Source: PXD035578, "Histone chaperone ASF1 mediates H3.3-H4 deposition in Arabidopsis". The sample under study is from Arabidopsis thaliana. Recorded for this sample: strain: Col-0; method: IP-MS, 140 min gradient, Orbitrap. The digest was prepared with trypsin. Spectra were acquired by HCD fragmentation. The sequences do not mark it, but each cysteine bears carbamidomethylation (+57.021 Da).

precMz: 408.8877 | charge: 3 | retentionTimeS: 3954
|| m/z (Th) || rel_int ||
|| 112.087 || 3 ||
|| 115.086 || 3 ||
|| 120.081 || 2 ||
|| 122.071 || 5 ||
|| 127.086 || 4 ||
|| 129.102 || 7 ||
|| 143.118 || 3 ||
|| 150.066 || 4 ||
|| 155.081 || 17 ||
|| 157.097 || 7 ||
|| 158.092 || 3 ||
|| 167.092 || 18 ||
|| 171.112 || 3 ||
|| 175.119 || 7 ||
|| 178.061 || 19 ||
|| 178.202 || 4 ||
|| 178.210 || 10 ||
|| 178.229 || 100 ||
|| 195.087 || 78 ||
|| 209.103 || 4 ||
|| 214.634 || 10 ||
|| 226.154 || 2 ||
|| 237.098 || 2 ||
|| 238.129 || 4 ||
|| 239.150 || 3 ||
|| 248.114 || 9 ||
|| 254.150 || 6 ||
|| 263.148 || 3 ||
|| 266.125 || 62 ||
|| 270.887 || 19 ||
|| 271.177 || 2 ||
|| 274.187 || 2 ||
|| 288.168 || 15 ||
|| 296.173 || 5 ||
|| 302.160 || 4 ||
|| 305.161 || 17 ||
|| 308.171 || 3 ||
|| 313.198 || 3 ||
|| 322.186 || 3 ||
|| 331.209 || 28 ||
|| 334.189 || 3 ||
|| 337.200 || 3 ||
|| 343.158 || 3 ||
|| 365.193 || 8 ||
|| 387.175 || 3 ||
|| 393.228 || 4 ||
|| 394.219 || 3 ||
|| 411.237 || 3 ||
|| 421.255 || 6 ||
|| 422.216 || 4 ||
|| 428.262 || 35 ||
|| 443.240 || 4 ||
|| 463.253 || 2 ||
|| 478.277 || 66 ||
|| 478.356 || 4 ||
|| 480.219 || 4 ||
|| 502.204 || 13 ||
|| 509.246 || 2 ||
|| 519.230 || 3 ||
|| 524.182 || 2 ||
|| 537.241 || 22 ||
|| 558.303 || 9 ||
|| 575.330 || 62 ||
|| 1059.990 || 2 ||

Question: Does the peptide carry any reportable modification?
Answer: No, nothing to report.

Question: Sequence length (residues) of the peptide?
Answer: Length: 12 residues.

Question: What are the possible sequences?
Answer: GHAVGDIPGVRF (99%)

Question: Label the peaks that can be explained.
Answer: 322.186 (y2), 421.255 (y3), 478.277 (y4), 575.330 (y5), 288.168 (y5++), 195.087 (b2), 266.125 (b3), 365.193 (b4), 422.216 (b5), 537.241 (b6), 305.161 (y2-NH3), 558.303 (y5-NH3), 248.114 (b3-H2O), 519.230 (b6-H2O), 167.092 (a2), 238.129 (a3), 337.200 (a4), 394.219 (a5), 509.246 (a6), 127.086 (int PG-CO), 129.102 (int VG-CO), 143.118 (int AV-CO), 155.081 (int PG), 157.097 (int VG), 171.112 (int AV), 209.103 (int HA), 254.150 (int PGV), 308.171 (int HAV), 313.198 (int GVR), 112.087 (imm(R-NH3)), 120.081 (imm(F))

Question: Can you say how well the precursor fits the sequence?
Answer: From the calculated m/z, 408.8876, an error of +0.1 ppm follows.